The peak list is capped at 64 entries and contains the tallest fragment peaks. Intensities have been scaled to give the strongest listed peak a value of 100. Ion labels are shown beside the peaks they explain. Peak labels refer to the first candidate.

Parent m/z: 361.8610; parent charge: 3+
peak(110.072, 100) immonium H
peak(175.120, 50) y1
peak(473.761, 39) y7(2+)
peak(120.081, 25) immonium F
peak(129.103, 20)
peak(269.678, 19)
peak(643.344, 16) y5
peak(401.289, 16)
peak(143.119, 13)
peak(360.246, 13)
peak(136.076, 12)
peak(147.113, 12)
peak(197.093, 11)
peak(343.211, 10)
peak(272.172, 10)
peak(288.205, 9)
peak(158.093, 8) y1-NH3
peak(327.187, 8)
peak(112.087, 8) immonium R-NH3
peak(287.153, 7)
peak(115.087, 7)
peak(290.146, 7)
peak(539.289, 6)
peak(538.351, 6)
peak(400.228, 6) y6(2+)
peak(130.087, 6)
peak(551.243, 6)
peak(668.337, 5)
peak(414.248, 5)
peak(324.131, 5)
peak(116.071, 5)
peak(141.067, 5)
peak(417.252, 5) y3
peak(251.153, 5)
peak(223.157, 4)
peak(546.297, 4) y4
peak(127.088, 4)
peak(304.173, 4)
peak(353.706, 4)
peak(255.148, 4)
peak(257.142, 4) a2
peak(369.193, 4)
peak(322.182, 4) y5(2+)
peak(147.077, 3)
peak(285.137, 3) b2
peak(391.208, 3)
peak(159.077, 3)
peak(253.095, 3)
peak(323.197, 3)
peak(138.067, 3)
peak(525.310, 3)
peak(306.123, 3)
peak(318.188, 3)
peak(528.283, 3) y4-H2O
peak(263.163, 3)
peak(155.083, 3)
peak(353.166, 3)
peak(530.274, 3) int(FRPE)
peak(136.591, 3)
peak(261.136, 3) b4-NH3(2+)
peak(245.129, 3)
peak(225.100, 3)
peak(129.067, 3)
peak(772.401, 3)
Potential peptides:
  HFRPELER - 99%
Elemental formula: C48H74N16O13
Monoisotopic mass: 1082.5621 Da
Share of listed intensity explained: 48%
Bonds covered: 6 of 7
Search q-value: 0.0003
Neutral mass: 1082.561 Da
Stretches of unproven order: L6-E7

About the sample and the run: Digested with trypsin. Fragmentation method: HCD.